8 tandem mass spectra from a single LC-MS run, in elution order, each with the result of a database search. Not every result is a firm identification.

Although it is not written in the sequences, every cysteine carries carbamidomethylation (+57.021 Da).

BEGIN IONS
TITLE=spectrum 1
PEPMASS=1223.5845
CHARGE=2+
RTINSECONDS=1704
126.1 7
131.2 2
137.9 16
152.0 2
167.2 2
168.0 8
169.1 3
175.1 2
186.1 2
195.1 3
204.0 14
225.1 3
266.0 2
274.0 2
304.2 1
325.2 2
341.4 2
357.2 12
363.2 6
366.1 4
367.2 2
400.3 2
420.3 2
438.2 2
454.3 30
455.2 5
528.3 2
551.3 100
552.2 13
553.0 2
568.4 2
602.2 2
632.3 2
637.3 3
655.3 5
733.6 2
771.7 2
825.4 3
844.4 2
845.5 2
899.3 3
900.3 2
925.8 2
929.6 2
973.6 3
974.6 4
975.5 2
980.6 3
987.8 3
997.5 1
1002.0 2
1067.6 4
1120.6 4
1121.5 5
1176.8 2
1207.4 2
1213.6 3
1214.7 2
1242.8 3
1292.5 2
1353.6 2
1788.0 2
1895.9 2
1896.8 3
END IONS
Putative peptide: ETSLHSPSNTSTSHSQ[+0.9840]GGVPPPAGI
Assignment confidence: possible
Alternative assignments: ETSLHSPSN[+0.9840]TSTSHSQGGVPPPAGI [unlikely]
Too few site-determining ions to place the modification firmly.
Ion assignments for the leading candidate: 357.2 is y4; 454.3 is y5; 455.2 is y5 iso1; 551.3 is y6; 552.2 is y6 iso1; 568.4 is b5; 637.3 is b6-H2O; 655.3 is b6; 980.6 is y11; 1895.9 is b19; 1896.8 is b19 iso1

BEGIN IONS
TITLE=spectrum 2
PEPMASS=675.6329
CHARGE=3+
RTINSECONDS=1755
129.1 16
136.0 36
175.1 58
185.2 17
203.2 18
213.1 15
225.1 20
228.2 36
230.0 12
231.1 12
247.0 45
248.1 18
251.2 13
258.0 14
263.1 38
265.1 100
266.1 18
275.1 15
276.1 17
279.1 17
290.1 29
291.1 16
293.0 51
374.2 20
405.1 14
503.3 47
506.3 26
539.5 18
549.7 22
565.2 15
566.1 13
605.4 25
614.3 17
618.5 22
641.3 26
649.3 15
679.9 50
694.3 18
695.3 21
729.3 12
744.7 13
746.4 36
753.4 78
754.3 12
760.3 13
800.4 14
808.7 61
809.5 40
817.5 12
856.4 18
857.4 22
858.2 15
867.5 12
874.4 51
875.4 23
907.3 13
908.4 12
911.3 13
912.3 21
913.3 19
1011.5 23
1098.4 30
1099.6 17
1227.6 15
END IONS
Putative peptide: EYVQFMESHQQN[+0.9840]VNDR
Assignment confidence: possible
Alternative assignments: EYVQFMESHQQNVN[+0.9840]DR [possible]
Too few site-determining ions to place the modification firmly.
Ion assignments for the leading candidate: 136.0 is immonium Y; 175.1 is y1; 265.1 is a2; 275.1 is b2-H2O; 290.1 is y2; 293.0 is b2; 374.2 is b3-H2O; 503.3 is y4; 506.3 is y8 2+; 549.7 is y9 2+; 605.4 is y10-H2O 2+; 614.3 is y10 2+; 649.3 is b5-H2O; 679.9 is y11 2+; 695.3 is b11-H2O 2+; 729.3 is y6-NH3; 746.4 is y6; 753.4 is y12 2+; 817.5 is y13 2+; 856.4 is y7-H2O; 857.4 is y7-NH3; 858.2 is y7-NH3 iso1; 874.4 is y7; 875.4 is y7 iso1; 1011.5 is y8; 1098.4 is y9; 1099.6 is y9 iso1; 1227.6 is y10

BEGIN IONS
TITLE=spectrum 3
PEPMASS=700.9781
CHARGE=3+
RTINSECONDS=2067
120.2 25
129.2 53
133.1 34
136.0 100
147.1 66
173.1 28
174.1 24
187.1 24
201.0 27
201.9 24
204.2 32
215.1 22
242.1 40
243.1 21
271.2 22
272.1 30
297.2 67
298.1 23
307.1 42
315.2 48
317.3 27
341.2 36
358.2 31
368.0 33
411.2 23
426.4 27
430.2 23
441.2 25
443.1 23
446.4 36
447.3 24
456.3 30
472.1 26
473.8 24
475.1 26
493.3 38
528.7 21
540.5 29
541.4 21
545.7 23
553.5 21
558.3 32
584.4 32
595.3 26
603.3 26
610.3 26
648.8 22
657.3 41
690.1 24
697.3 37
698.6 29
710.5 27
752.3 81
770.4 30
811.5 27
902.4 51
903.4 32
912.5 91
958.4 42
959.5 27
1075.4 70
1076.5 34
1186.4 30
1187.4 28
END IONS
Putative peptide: VSQAAAELQQYCMQN[+0.9840]ACK
Assignment confidence: probable
Alternative assignments: none close
Formula: C85H137N25O31S3
Theoretical neutral mass: 2099.9074 Da
Precursor mass error: +2.4 ppm
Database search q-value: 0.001
Residues whose order the peaks leave open: V1-S2, A4-E7, M13-Q14, N15-A16
Ion assignments: 129.2 is y1-H2O; 136.0 is immonium Y; 147.1 is y1; 187.1 is b2; 297.2 is b3-H2O; 307.1 is y2; 315.2 is b3; 475.1 is y4-H2O; 493.3 is y4; 595.3 is b11 2+; 603.3 is y5-H2O; 657.3 is b7; 752.3 is y6; 770.4 is b8; 912.5 is y7; 1075.4 is y8; 1076.5 is y8 iso1; 1186.4 is y9-NH3; 1187.4 is y9-NH3 iso1

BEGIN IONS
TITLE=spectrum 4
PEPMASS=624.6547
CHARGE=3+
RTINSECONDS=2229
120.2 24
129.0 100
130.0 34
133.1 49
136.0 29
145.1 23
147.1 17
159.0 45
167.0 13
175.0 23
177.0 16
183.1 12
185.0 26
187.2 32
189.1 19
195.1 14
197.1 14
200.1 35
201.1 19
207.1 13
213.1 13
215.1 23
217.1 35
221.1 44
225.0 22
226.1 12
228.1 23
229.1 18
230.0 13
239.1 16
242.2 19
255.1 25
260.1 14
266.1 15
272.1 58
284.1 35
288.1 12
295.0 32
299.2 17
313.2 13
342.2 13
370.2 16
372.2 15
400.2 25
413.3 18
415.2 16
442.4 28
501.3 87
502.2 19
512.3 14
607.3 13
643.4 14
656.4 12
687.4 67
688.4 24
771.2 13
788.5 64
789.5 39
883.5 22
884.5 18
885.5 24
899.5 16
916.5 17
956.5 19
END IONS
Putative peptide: KLPSVMN[+0.9840]GGAQTWTQPR
Assignment confidence: probable
Alternative assignments: none close
Formula: C81H130N24O25S
Theoretical neutral mass: 1870.9360 Da
Precursor mass error: +3.4 ppm
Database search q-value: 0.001
Residues whose order the peaks leave open: K1-L2, P3-M6, N7-G8
Ion assignments: 159.0 is immonium W; 175.0 is y1; 242.2 is b2; 255.1 is y2-NH3; 272.1 is y2; 400.2 is y3; 415.2 is b8 2+; 501.3 is y4; 502.2 is y4 iso1; 656.4 is b6; 687.4 is y5; 688.4 is y5 iso1; 788.5 is y6; 789.5 is y6 iso1; 885.5 is b9; 916.5 is y7; 956.5 is b10

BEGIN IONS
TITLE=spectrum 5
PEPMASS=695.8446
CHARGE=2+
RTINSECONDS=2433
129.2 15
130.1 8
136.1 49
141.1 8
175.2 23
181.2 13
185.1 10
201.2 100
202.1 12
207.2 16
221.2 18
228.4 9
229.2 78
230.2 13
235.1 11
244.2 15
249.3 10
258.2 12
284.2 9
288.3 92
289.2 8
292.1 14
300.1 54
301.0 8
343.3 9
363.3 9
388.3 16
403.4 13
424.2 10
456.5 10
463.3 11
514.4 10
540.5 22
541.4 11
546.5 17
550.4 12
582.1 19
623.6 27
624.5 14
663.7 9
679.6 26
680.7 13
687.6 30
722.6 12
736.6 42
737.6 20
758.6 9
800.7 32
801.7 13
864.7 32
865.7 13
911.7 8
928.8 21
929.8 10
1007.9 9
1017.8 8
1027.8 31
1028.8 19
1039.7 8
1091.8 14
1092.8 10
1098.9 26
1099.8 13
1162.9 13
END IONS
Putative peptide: DIAYQLM[+15.9949]HN[+0.9840]IR
Assignment confidence: confident
Alternative assignments: none close
Formula: C60H95N17O19S
Theoretical neutral mass: 1389.6711 Da
Precursor mass error: +2.6 ppm
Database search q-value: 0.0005
Residues whose order the peaks leave open: D1-I2, L6-M7
Ion assignments: 136.1 is immonium Y; 175.2 is y1; 201.2 is a2; 229.2 is b2; 288.3 is y2; 300.1 is b3; 403.4 is y3; 463.3 is b4; 540.5 is y4; 541.4 is y4 iso1; 546.5 is y8 2+; 582.1 is y9 2+; 800.7 is y6; 801.7 is y6 iso1; 1091.8 is y8; 1092.8 is y8 iso1

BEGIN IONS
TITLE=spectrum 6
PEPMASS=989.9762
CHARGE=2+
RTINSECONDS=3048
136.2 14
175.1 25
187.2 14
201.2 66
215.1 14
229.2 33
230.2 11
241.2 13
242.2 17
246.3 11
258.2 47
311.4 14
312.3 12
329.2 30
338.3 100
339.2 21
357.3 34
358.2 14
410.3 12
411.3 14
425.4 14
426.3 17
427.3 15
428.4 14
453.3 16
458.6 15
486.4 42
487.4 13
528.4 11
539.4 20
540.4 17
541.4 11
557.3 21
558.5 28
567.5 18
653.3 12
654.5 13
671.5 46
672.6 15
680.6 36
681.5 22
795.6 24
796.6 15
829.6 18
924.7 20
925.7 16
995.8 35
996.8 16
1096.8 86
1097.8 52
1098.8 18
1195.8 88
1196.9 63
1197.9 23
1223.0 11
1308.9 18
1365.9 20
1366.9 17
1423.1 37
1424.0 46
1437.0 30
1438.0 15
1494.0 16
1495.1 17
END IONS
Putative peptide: DIQEAGGIVTAEDLNN[+0.9840]YR
Assignment confidence: probable
Alternative assignments: none close
Formula: C83H131N23O33
Theoretical neutral mass: 1977.9280 Da
Precursor mass error: +5.0 ppm
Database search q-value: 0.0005
Residues whose order the peaks leave open: D1-I2
Ion assignments: 136.2 is immonium Y; 175.1 is y1; 201.2 is a2; 229.2 is b2; 329.2 is a3; 338.3 is y2; 357.3 is b3; 453.3 is y3; 486.4 is b4; 487.4 is b4 iso1; 539.4 is b5-H2O; 557.3 is b5; 567.5 is y4; 654.5 is b7-NH3; 671.5 is b7; 672.6 is b7 iso1; 680.6 is y5; 795.6 is y6; 796.6 is y6 iso1; 924.7 is y7; 995.8 is y8; 996.8 is y8 iso1; 1096.8 is y9; 1097.8 is y9 iso1; 1195.8 is y10; 1196.9 is y10 iso1; 1308.9 is y11; 1365.9 is y12; 1366.9 is y12 iso1; 1423.1 is y13; 1494.0 is y14; 1495.1 is y14 iso1

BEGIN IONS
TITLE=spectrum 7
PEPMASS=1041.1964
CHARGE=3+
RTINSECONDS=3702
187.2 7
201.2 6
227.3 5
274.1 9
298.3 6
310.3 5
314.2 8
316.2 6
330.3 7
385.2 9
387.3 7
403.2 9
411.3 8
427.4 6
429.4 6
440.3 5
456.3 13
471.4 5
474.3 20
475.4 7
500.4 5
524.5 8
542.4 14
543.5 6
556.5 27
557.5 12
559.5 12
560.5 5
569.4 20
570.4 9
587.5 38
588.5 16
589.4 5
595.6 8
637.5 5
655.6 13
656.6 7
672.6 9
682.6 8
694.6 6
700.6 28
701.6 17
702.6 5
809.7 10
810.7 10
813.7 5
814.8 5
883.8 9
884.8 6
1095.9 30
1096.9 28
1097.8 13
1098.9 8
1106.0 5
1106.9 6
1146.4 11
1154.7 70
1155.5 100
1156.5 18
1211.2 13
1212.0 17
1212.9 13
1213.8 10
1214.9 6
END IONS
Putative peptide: SGEEALIIPPDTIAVDCKDPDEVVPVGQR selected as M+2
Assignment confidence: probable
Alternative assignments: none close
Formula: C134H219N35O48S
Theoretical neutral mass: 3118.5492 Da
Residues whose order the peaks leave open: S1-E4, P10-D19, P20-D21, E22-V23, P25-R29
Ion assignments: 385.2 is b4-H2O; 403.2 is b4; 456.3 is b5-H2O; 474.3 is b5; 475.4 is b5 iso1; 556.5 is y5; 557.5 is y5 iso1; 559.5 is a6; 569.4 is b6-H2O; 570.4 is b6-H2O iso1; 587.5 is b6; 588.5 is b6 iso1; 655.6 is y6; 656.6 is y6 iso1; 672.6 is a7; 682.6 is b7-H2O; 700.6 is b7; 813.7 is b8; 883.8 is y8; 884.8 is y8 iso1; 1095.9 is y10; 1106.0 is y20 2+

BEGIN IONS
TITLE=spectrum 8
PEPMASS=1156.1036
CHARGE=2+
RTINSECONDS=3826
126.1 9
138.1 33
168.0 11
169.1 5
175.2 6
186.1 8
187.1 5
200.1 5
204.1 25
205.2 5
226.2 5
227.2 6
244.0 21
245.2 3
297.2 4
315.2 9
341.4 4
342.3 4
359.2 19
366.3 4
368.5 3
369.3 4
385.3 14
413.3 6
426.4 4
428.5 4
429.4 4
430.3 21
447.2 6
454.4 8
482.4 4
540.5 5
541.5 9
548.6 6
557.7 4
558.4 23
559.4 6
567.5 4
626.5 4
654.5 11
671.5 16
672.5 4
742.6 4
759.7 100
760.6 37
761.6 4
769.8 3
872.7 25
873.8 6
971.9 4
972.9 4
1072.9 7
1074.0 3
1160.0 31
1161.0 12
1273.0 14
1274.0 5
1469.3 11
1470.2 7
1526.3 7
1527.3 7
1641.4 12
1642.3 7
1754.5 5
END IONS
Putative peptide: NEDAQIN[+0.9840]GPVISTVIPNYPIR
Assignment confidence: probable
Alternative assignments: none close
Formula: C102H163N27O34
Theoretical neutral mass: 2310.1856 Da
Precursor mass error: +3.1 ppm
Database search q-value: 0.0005
Residues whose order the peaks leave open: N1-E2, P9-V10, P16-N17, P19-I20
Ion assignments: 175.2 is y1; 226.2 is b2-H2O; 227.2 is b2-NH3; 244.0 is b2; 341.4 is b3-H2O; 359.2 is b3; 368.5 is y3-NH3; 385.3 is y3; 413.3 is b4-NH3; 430.3 is b4; 540.5 is b5-H2O; 541.5 is b5-NH3; 548.6 is y4; 558.4 is b5; 559.4 is b5 iso1; 654.5 is b6-NH3; 671.5 is b6; 672.5 is b6 iso1; 742.6 is y6-NH3; 759.7 is y6; 760.6 is y6 iso1; 872.7 is y7; 873.8 is y7 iso1; 971.9 is y8; 1072.9 is y9; 1074.0 is y9 iso1; 1160.0 is y10; 1161.0 is y10 iso1; 1273.0 is y11; 1274.0 is y11 iso1; 1469.3 is y13; 1470.2 is y13 iso1; 1526.3 is y14; 1527.3 is y14 iso1; 1641.4 is y15; 1642.3 is y15 iso1

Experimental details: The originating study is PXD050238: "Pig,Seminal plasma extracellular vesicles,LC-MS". organism=Sus scrofa domesticus. Extracellular vesicles isolated from seminal plasma by differential ultracentrifugation and 0.22 µm filtration; lysed in 8 M urea, reduced, alkylated, trypsin-digested by FASP; C18 nano-LC with 12-step separation on Orbitrap Fusion, data-dependent MS/MS. Conditions of this sample: strain: Yorkshire; material: seminal plasma extracellular vesicles; extract: ultracentrifugation-isolated vesicles, urea lysis, FASP trypsin digest. Protein digestion was performed with trypsin. MS2 spectra: HCD, acquired on Orbitrap Fusion. Low-resolution MS/MS; allow 0.5 m/z on fragment masses.